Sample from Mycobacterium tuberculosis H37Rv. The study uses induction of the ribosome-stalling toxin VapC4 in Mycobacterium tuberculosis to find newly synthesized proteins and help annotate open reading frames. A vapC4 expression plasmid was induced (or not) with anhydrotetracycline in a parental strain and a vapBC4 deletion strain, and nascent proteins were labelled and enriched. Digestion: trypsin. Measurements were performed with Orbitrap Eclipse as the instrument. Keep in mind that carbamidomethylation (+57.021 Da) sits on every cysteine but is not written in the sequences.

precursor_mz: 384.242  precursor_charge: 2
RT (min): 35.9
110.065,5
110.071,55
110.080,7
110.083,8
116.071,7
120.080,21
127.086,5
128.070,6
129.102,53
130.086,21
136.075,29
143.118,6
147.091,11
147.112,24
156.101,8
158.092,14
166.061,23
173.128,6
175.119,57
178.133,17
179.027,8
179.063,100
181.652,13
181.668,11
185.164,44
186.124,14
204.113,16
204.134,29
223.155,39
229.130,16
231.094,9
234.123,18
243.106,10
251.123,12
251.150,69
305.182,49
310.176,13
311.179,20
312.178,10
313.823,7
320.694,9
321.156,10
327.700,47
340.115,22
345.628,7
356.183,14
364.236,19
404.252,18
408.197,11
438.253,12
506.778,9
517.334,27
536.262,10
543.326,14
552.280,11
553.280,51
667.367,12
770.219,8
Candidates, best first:
#1 LHLVTGK | 0.99
PTMs: none
Molecular formula: C35H62N10O9
Intensity explained: 39%
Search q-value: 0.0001
Protein: ATPase BagA (bagA, P9WKX5)
What each peak is: 251.150 [b2], 110.071 [H immonium], 129.102 [y1-H2O], 305.182 [y3], 327.700 [y6 2+], 223.155 [a2], 204.134 [y2], 517.334 [y5], 147.112 [y1], 130.086 [y1-NH3], 364.236 [b3], 404.252 [y4], 186.124 [y2-H2O]